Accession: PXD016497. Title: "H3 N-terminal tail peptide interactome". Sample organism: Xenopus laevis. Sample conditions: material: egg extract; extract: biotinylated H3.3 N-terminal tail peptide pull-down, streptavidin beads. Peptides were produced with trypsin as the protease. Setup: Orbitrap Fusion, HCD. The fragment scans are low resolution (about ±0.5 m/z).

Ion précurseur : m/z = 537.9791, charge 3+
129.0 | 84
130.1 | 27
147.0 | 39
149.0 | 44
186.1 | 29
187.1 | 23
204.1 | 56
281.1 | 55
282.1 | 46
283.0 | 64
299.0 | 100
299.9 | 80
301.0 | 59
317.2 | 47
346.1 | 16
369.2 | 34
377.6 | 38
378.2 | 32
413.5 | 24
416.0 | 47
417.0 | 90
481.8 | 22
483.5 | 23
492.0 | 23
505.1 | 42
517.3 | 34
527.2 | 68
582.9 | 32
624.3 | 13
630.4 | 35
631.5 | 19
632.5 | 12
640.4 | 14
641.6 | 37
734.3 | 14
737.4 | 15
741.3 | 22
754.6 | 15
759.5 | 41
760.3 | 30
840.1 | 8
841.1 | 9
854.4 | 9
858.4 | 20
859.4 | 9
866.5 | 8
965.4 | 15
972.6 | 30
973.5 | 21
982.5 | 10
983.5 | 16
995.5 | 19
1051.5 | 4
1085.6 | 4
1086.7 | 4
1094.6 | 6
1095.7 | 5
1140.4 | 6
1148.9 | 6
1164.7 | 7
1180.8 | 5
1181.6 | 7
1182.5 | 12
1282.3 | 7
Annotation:
mz,ion
129.0,y1-H2O
147.0,y1
186.1,y2-H2O
204.1,y2
317.2,y3
377.6,b6^2
492.0,b8^2
517.3,y5
527.2,b4
582.9,b10-H2O^2
630.4,y6
631.5,y6 13C
640.4,b5
737.4,b6-NH3
759.5,y7
858.4,y8
859.4,y8 13C
972.6,y9
973.5,y9 13C
982.5,b8
1085.6,y10
1164.7,b10-H2O
1182.5,b10
Assignment: KFNHINVELSLLGK [99%]
Mods: none; Error: +0.6 ppm; Backbone bonds with an ion: 10 of 13; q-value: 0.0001; Neutral mass: 1610.915 Da; Stretches of unproven order: K1-H4